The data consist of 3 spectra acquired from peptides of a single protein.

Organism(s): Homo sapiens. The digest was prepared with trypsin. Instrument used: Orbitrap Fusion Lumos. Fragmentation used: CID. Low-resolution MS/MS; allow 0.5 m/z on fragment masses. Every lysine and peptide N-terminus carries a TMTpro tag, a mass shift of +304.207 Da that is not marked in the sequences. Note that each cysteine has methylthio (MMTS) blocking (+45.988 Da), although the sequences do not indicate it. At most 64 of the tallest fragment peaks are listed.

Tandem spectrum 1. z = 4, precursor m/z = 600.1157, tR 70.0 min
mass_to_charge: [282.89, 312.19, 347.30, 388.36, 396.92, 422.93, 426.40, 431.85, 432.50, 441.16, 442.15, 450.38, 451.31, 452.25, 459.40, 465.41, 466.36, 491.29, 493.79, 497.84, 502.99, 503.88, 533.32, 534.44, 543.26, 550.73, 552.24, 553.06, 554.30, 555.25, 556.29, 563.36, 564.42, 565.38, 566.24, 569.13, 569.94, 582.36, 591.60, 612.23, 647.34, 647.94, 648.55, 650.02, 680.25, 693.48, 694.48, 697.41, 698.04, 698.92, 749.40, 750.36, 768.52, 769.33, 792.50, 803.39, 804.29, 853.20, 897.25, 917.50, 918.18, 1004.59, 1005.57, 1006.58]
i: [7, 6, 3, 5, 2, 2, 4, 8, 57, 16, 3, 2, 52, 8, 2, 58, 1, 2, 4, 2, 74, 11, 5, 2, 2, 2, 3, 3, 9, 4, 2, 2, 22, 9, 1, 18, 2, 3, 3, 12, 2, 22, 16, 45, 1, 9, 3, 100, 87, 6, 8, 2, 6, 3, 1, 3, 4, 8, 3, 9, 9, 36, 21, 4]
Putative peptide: VESEIKVPDVELK, 0.99
What each peak is:
y2^2 282.89
y3^2 347.30
y4^2 396.92
b5^2 431.85
y1 451.31
y1 13C 452.25
y6-18^2 493.79
y6^2 502.99
b2 533.32
b2 13C 534.44
y7^2 552.24
y2 564.42
y2 13C 565.38
b6^2 647.94
y3 693.48
y3 13C 694.48
b7^2 697.41
b4 749.40
b4 13C 750.36
y8^2 768.52
y4 792.50
b9^2 803.39
b10^2 853.20
b11^2 917.50
y6 1004.59
y6 13C 1005.57

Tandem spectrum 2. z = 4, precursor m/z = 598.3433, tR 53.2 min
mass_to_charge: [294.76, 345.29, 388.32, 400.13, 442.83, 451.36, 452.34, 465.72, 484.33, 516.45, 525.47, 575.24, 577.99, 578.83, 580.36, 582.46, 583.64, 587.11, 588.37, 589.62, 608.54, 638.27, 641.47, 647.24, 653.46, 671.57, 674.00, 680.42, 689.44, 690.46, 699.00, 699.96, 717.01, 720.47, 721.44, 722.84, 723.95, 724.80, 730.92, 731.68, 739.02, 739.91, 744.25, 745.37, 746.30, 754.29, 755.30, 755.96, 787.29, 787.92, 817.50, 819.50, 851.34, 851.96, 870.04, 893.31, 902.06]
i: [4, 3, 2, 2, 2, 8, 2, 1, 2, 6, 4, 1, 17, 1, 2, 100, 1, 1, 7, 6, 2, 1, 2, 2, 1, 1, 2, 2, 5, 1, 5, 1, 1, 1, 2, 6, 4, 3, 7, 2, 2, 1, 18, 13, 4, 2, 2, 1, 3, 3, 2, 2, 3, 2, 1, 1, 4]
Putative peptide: FKM[Oxidation]PSMNIQTHK, 0.95
What each peak is:
y2^2 294.76
y3^2 345.29
y1 451.36
b3^2 516.45
b5^2 608.54
y3 689.44
y3 13C 690.46
b7^2 730.92
b10^2 902.06

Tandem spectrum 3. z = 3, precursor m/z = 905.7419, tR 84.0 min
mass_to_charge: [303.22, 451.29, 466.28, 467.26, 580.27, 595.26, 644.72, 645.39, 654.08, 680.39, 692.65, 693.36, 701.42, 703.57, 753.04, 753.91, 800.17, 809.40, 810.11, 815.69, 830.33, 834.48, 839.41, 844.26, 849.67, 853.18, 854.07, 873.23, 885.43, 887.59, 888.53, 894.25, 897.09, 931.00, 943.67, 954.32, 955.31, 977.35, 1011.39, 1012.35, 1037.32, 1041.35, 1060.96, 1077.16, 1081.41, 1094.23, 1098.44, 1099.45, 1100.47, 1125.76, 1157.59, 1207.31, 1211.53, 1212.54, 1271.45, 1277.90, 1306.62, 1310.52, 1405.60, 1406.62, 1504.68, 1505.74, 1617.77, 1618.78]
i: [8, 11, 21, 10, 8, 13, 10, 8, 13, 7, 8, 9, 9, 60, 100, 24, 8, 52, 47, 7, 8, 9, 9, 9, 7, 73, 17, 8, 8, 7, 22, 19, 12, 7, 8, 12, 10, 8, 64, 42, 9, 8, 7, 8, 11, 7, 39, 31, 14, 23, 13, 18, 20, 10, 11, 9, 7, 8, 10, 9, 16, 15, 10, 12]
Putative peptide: EVFSSCSSEVVLSGDDEEYQR, 0.99
What each peak is:
y2 303.22
y3 466.28
y4 595.26
b3 680.39
b10^2 703.57
b11^2 753.04
b12^2 809.40
y6 839.41
b13^2 853.18
y7 954.32
y8 1011.39
y8 13C 1012.35
b17^2 1060.96
y9-17 1081.41
y9 1098.44
y9 13C 1099.45
b18^2 1125.76
b19^2 1207.31
y10 1211.53
y10 13C 1212.54
b20^2 1271.45
b9 1306.62
y11 1310.52
b10 1405.60
b10 13C 1406.62
b11 1504.68
b11 13C 1505.74
b12 1617.77
b12 13C 1618.78

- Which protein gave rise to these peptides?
  Neuroblast differentiation-associated protein AHNAK (AHNAK, Q09666).